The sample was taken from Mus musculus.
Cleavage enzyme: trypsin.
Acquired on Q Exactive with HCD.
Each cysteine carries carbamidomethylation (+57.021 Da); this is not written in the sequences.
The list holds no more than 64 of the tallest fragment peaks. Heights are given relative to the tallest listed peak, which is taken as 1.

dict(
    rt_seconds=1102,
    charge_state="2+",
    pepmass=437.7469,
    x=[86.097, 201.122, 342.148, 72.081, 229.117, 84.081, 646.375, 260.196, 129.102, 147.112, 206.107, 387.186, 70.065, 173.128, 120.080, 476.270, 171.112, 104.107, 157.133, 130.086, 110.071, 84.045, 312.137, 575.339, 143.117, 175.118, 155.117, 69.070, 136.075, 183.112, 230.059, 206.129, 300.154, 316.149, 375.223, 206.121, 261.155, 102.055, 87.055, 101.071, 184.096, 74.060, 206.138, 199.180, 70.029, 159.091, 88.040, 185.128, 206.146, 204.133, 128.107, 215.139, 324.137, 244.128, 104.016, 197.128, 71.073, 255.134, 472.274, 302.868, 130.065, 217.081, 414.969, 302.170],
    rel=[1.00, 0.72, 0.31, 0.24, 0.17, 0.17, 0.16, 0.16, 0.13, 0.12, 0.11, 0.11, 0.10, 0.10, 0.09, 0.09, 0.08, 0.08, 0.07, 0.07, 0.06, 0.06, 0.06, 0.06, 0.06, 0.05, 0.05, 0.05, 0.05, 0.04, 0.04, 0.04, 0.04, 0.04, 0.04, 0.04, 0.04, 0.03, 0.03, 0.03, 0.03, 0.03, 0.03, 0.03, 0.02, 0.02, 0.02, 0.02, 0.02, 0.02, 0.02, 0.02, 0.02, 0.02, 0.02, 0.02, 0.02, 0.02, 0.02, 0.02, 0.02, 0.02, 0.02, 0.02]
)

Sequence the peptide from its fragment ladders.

The precursor's neutral mass is 873.479 Da, given m/z 437.7469 and charge 2+.

y series read C-terminus first; origin at water plus a proton (19.018):
y1 147.112: +128.094 = K
y2 260.196: +113.084 = L/I
y3 375.223: +115.027 = D
y4 476.270: +101.047 = T
y5 575.339: +99.069 = V
y6 646.375: +71.036 = A
The gap from the last y ion to the whole peptide (MH+) is 228.11, which corresponds to a gap that may be D + L/I, or E + V, or M + P (this step gives no order)

b series (read from the N-terminus; start 1.007, a proton):
b2 229.117: +228.110 = a gap that may be D + L/I, or E + V, or M + P (this step gives no order)
b3 300.154: +71.037 = A

That gives {228.110}AVTDLK; these steps do not settle the rest. L stands for leucine or isoleucine, which have the same mass.

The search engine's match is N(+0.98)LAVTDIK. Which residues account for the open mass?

228.110 Da is N(+0.98)L, whose residues add up to 228.111.
Total: 873.481 Da calculated, 873.479 Da from the precursor.

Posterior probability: 98%
Annotated peaks:
72.081: imm(V)
74.060: imm(T)
84.081: imm(K-NH3)
86.097: imm(L/I)
88.040: a1
129.102: y1-H2O
130.086: y1-NH3
143.117: internal AV-CO
147.112: y1
157.133: internal LA-CO
171.112: internal AV
185.128: internal LA
201.122: a2
217.081: internal TD
229.117: b2
260.196: y2
300.154: b3
316.149: internal VTD
375.223: y3
387.186: internal AVTD
476.270: y4
575.339: y5
646.375: y6